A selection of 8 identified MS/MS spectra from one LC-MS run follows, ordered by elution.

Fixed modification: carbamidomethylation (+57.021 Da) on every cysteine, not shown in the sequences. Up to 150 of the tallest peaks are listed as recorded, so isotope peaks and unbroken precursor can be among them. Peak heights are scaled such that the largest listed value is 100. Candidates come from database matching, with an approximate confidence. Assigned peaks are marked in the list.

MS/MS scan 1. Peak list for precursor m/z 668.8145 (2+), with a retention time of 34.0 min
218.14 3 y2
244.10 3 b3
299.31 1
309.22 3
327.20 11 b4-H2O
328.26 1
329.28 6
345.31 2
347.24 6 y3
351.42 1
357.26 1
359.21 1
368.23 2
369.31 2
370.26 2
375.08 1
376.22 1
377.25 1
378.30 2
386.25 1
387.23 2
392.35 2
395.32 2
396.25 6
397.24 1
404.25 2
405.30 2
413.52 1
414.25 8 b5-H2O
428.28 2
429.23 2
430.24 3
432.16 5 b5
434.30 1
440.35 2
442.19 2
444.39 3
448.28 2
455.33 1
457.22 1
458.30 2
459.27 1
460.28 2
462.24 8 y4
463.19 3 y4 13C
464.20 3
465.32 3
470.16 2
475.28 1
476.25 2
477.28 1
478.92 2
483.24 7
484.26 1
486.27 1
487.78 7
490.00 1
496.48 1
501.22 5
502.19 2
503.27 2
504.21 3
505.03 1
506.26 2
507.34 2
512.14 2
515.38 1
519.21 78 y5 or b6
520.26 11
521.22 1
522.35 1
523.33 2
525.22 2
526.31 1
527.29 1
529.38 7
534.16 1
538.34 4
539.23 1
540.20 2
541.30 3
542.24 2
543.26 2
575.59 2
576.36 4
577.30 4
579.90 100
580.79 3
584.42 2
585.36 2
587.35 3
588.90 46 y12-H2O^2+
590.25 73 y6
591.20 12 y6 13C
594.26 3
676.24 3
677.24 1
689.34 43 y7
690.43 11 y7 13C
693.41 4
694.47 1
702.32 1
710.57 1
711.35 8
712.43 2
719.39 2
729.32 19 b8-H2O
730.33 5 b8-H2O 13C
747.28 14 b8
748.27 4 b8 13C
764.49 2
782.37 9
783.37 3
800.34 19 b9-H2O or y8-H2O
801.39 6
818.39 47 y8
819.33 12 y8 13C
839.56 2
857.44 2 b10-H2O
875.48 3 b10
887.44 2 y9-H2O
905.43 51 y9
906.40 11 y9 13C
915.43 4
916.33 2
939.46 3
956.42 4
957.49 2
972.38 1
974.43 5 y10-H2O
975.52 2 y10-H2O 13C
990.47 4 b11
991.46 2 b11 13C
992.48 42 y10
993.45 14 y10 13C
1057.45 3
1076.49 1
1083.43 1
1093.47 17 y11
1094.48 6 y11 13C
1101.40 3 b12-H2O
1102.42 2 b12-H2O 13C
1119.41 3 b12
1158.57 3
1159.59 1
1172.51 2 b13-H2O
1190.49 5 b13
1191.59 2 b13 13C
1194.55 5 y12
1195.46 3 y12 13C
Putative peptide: AATTSSEVAGDEAK
Estimated confidence: 99%
Runners-up: none in contention
Explained intensity: 63%
Organism: Bdellovibrio bacteriovorus

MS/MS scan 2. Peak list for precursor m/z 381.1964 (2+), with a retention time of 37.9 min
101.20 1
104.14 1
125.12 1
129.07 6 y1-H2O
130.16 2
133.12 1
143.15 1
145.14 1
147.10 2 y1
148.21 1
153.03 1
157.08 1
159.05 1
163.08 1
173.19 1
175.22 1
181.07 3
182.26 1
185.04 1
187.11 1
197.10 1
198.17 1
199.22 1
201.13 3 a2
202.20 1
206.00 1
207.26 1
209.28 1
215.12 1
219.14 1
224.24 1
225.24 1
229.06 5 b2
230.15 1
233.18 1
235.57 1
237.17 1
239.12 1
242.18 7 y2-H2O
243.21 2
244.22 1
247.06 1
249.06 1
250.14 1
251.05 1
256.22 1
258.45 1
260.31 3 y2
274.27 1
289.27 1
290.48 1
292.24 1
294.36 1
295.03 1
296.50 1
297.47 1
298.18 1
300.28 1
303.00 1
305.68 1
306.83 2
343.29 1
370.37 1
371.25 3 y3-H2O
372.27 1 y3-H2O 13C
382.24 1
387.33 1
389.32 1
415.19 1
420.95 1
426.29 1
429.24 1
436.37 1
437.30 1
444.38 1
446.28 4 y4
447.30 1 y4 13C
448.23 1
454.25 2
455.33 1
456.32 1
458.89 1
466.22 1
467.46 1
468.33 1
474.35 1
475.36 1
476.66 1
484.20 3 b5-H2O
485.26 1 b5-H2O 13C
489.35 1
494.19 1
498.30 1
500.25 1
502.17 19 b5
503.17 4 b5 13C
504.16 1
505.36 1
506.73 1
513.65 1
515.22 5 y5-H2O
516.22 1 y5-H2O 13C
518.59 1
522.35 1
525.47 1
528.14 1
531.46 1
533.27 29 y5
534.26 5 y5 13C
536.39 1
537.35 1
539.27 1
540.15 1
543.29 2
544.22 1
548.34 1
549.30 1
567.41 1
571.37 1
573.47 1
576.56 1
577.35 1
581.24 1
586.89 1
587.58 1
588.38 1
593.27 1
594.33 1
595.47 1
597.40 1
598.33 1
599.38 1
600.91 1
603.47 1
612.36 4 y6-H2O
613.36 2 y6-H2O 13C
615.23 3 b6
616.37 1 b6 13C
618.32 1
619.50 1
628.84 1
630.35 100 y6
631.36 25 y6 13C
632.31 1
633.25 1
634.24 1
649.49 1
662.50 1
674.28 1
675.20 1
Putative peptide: MPSGELK
Estimated confidence: 99%
Runners-up: none in contention
Explained intensity: 85%
Organism: Bdellovibrio bacteriovorus

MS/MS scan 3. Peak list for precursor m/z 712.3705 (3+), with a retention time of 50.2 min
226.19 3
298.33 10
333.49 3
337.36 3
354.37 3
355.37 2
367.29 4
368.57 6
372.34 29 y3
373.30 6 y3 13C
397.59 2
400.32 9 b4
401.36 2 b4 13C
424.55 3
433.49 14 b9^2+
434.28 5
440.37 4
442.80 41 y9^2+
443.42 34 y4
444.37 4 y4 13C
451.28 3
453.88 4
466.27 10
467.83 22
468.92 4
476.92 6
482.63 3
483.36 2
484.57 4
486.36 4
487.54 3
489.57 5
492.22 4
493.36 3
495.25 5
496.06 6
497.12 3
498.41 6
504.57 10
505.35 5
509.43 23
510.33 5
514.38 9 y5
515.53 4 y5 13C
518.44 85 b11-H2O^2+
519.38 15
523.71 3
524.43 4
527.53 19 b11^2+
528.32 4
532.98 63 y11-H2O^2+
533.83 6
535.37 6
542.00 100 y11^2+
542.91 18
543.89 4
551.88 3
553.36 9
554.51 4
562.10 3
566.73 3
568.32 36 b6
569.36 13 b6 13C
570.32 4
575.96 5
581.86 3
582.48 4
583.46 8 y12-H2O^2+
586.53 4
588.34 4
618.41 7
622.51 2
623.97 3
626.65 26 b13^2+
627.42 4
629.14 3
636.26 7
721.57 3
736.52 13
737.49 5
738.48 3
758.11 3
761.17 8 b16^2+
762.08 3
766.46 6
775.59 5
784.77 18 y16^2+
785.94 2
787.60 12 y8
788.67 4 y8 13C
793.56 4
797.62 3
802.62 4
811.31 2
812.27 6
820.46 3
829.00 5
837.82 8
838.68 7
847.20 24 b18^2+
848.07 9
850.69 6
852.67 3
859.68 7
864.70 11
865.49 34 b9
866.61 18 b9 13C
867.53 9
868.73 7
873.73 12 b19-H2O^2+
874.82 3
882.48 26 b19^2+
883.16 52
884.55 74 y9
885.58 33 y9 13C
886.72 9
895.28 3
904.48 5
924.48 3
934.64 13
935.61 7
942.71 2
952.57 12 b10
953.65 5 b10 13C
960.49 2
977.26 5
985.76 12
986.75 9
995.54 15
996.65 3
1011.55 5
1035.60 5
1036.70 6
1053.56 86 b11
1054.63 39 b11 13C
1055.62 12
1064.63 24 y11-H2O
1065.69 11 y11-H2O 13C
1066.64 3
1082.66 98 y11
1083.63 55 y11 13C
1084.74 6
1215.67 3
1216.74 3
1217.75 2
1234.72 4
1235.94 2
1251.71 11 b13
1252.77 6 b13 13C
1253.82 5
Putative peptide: KAEAPAPAESTPTPTATAAPQK
Estimated confidence: 99%
Runners-up: none in contention
Explained intensity: 63%
Organism: Bdellovibrio bacteriovorus

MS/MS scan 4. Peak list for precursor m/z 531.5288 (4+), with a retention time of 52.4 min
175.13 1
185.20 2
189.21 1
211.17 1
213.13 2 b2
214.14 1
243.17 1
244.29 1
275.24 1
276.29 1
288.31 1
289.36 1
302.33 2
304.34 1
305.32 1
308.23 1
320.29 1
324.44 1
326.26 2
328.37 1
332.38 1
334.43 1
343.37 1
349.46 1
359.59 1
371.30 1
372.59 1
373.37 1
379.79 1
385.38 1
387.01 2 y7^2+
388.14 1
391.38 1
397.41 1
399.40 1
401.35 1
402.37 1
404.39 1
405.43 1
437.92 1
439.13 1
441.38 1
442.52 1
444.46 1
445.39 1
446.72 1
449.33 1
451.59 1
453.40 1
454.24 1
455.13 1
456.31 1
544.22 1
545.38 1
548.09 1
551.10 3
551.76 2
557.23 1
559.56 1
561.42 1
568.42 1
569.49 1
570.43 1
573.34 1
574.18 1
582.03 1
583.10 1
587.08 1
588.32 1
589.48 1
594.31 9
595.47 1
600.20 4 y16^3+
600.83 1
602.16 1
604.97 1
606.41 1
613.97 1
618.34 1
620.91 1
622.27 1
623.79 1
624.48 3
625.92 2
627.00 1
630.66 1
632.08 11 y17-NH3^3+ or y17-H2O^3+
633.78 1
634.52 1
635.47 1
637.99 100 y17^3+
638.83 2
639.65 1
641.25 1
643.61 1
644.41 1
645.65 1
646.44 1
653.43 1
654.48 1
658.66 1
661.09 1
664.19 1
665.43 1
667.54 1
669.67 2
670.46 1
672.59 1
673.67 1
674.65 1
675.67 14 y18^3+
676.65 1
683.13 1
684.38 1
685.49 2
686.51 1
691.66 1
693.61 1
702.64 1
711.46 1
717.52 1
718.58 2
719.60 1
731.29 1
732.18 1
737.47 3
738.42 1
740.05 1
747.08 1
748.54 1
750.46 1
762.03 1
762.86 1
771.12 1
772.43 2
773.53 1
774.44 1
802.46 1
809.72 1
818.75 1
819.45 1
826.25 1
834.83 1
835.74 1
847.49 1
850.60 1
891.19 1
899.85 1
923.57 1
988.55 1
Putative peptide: VLIEQHNTAESESPEAIKK
Estimated confidence: 90%
Runners-up: none in contention
Explained intensity: 57%
Organism: Bdellovibrio bacteriovorus

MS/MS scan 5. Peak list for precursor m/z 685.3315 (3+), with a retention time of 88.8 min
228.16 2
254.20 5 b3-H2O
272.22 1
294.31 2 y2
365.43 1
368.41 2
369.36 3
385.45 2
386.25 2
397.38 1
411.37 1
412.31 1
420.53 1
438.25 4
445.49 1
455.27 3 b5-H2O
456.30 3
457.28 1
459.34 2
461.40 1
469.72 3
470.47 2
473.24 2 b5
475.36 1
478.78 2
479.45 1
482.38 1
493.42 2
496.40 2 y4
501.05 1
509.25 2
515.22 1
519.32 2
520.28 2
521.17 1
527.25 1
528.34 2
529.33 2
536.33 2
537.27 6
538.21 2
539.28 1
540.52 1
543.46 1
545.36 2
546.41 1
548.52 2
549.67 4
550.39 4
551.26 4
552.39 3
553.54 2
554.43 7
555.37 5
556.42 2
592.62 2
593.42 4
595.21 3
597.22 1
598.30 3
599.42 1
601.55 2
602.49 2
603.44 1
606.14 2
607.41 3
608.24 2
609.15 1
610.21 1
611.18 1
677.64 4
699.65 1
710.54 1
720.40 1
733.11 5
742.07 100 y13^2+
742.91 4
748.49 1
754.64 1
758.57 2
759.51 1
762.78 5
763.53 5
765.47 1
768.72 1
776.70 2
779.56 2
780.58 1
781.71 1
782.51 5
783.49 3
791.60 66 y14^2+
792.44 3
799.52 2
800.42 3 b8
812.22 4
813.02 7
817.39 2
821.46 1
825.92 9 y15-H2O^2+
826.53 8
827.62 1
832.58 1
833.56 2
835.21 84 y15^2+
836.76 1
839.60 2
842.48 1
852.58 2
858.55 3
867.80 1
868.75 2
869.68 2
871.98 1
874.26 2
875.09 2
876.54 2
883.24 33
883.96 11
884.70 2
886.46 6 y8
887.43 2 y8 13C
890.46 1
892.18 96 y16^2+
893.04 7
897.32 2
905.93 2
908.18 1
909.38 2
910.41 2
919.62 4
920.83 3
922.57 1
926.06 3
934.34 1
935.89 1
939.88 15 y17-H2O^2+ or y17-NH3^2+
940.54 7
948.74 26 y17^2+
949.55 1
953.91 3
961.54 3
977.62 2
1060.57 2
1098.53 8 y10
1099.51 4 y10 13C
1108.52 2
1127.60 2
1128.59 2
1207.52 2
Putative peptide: GTLNSVEVRPDSSSEMAFK
Estimated confidence: 99%
Runners-up: none in contention
Explained intensity: 56%
Organism: Bdellovibrio bacteriovorus

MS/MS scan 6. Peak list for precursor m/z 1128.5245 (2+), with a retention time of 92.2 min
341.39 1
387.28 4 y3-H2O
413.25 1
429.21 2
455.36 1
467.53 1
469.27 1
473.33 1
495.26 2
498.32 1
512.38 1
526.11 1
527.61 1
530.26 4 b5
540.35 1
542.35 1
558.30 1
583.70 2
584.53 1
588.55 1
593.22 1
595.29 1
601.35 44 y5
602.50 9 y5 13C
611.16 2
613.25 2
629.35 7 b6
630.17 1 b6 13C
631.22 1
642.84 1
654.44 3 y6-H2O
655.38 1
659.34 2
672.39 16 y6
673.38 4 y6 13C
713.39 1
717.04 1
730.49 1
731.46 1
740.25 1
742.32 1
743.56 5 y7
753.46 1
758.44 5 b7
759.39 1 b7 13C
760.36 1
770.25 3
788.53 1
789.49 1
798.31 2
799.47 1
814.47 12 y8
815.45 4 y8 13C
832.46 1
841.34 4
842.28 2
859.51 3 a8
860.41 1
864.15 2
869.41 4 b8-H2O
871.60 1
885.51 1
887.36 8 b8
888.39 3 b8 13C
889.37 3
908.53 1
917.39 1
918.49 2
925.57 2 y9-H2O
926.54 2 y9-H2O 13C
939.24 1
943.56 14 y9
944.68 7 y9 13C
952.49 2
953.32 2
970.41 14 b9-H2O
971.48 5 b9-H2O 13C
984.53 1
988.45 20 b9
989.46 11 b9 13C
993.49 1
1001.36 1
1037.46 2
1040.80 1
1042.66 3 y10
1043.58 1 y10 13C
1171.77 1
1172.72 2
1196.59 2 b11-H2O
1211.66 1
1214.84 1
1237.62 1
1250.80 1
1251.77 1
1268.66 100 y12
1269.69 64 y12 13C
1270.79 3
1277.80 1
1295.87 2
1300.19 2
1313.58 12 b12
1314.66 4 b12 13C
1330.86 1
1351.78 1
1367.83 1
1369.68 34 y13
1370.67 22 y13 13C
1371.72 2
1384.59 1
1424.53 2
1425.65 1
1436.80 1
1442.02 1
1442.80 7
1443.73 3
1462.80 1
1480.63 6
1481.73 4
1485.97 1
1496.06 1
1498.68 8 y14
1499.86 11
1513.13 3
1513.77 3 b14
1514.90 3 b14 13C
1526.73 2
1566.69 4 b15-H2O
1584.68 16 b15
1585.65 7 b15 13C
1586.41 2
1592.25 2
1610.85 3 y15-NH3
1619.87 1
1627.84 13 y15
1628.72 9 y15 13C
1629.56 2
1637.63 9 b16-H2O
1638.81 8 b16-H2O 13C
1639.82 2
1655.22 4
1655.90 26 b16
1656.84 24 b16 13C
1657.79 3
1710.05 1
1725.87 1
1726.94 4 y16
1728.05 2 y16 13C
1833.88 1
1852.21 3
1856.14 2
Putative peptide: AEAEEVEETPEVEAAAPVEEK
Estimated confidence: 99%
Runners-up: none in contention
Explained intensity: 78%
Organism: Bdellovibrio bacteriovorus

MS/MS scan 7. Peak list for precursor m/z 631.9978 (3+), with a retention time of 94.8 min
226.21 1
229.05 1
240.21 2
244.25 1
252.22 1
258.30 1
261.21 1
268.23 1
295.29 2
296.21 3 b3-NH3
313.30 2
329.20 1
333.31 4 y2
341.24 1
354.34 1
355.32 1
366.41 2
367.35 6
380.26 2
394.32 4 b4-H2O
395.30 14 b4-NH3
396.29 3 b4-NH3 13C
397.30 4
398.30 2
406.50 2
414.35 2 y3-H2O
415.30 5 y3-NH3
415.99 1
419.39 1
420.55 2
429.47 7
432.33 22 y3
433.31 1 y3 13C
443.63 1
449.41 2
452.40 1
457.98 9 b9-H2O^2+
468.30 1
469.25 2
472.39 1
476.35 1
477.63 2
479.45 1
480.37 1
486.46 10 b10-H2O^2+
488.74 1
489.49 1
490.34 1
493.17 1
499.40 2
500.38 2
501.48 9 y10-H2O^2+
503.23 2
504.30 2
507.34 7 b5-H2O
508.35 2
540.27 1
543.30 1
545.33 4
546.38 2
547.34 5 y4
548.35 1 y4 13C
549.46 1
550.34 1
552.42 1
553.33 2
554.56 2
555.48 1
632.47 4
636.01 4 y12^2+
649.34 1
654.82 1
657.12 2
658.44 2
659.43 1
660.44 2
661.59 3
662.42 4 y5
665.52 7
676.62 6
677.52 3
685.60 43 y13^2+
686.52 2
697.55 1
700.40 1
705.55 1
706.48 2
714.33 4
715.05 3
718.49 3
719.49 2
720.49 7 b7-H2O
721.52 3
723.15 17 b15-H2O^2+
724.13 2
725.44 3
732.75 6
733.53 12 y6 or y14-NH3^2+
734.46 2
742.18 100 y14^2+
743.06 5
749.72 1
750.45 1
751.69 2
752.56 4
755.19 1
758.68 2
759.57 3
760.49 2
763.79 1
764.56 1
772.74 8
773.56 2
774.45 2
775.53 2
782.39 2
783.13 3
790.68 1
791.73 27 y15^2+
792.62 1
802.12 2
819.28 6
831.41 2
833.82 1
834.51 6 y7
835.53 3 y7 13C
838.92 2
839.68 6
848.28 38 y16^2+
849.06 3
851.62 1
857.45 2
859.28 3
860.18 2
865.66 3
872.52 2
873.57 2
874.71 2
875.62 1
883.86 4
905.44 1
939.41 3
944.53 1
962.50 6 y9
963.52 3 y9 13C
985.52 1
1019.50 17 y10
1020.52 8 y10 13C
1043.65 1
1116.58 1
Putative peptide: QALVLVNHGGATADDVWK
Estimated confidence: 99%
Runners-up: none in contention
Explained intensity: 60%
Organism: Bdellovibrio bacteriovorus

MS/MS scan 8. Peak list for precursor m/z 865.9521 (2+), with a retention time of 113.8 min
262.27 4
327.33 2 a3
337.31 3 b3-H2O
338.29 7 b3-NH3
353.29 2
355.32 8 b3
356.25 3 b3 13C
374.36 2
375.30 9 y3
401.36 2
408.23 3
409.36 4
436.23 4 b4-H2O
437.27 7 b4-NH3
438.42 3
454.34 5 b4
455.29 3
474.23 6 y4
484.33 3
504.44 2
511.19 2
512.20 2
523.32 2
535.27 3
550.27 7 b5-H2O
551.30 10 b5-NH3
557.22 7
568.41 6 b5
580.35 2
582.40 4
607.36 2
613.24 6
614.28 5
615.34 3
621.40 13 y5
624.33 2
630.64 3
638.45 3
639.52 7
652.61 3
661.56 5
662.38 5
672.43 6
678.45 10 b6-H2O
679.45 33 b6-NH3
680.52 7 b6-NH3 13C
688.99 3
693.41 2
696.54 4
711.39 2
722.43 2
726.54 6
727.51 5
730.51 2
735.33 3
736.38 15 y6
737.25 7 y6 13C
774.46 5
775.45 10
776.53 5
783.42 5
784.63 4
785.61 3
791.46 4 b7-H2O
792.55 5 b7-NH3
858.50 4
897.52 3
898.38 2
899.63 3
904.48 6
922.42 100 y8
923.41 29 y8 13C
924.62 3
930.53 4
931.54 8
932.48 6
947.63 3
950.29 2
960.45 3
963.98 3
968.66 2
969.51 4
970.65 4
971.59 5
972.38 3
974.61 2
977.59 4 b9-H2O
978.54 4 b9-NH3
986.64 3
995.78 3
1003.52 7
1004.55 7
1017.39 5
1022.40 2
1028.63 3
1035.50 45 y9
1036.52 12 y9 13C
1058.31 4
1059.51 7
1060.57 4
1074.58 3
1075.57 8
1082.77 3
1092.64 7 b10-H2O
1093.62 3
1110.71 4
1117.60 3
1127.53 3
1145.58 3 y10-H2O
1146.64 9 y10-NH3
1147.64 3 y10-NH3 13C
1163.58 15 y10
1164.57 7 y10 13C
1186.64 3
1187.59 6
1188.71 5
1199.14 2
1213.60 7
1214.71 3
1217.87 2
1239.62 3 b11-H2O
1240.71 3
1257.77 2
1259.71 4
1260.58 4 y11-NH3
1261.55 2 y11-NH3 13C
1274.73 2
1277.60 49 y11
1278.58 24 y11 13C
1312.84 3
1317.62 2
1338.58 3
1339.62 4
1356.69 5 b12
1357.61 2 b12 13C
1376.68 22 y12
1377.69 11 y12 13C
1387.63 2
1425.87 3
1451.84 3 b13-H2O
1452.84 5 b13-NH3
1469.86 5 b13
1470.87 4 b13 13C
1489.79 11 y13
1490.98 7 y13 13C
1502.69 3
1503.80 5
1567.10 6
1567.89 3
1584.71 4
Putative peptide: QLLVNQLGEDM[Oxidation]VLDK
Estimated confidence: 99%
Runners-up: none in contention
Explained intensity: 60%
Organism: Bdellovibrio bacteriovorus

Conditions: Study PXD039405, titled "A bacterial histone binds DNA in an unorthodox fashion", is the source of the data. Recorded for this sample: organism: Bdellovibrio bacteriovorus; material: cells; extract: sucrose gradient top fraction (soluble cytosolic proteins); method: LTQ Orbitrap Velos, CID, 120 min stepped gradient. The digest was prepared with trypsin. Fragmentation | CID. Fragment tolerance: 0.5 m/z.